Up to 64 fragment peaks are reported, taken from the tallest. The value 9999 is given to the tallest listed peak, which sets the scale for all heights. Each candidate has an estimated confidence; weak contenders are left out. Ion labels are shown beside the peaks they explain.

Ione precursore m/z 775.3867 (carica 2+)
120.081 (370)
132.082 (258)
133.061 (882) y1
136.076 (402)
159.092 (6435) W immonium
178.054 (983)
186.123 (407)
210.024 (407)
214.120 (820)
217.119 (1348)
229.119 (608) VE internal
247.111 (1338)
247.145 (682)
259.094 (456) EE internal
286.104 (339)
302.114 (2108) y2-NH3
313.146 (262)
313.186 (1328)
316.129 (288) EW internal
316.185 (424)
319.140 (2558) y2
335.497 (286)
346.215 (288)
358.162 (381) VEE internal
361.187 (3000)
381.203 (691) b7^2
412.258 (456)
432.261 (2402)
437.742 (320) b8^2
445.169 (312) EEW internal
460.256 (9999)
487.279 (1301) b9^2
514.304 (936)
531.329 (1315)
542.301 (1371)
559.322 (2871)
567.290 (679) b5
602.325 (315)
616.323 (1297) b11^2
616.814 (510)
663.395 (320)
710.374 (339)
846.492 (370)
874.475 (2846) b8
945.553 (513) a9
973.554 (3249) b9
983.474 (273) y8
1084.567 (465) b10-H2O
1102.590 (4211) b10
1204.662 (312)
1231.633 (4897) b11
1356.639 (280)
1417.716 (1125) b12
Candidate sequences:
#1 RPPESPPIVEEWN: 0.99
Elemental formula: C70H104N18O22 | Monoisotopic mass: 1548.7573 Da | Explained intensity: 51% | Backbone bonds with an ion: 7 of 12 | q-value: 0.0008 | Neutral mass: 1548.759 Da | Order not shown by the fragments: R1-S5

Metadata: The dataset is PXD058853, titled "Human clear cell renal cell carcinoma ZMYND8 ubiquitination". Sample species: Homo sapiens. Sample details: strain: HEK293T; material: cell lysate immunoprecipitate; genotype: overexpression of tagged ZMYND8, ubiquitin and SPOP. The proteins were cleaved with trypsin. The instrument in this experiment was LTQ Orbitrap Elite. These are deconvoluted peaks, so an ion of higher charge, the precursor included, can appear at its 1+ m/z.